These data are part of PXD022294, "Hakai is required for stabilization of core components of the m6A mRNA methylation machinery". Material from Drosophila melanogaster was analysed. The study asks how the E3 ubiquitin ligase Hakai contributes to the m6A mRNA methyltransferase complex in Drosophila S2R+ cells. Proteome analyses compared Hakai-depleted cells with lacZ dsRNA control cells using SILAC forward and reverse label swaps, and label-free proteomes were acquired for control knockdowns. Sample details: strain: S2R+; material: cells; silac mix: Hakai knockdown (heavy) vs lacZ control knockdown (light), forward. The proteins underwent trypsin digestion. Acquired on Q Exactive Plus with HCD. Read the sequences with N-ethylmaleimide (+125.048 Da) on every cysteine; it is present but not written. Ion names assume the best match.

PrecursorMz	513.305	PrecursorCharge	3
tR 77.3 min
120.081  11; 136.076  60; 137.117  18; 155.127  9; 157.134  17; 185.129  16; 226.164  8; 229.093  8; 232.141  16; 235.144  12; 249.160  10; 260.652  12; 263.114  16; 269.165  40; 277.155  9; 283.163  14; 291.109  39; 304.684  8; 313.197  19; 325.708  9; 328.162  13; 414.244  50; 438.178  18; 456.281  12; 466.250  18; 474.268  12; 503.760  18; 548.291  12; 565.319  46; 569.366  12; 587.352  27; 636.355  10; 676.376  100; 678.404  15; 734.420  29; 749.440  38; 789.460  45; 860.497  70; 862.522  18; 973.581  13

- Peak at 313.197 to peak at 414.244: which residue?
  The step is 101.047; threonine (T) has residue mass 101.048 and matches it.

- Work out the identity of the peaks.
  155.127 y1 +K[Label:13C(6)15N(2)]
226.164 y2 +A
313.197 y3 +S
414.244 y4 +T
676.376 y6 +YV
789.460 y7 +L
860.497 y8 +A
973.581 y9 +L
466.250 b4
565.319 b5 +V
283.163 b5(2+)
678.404 b6 +L
749.440 b7 +A
862.522 b8 +L
137.117 y1-H2O
548.291 b5-NH3
157.134 internal LA-CO
185.129 internal LA
229.093 internal NN
249.160 internal LY-CO
277.155 internal LY
328.162 internal NNV
136.076 imm. Y

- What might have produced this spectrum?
  TK[Label:13C(6)15N(2)]NNVLALYVTSAK[Label:13C(6)15N(2)] 99%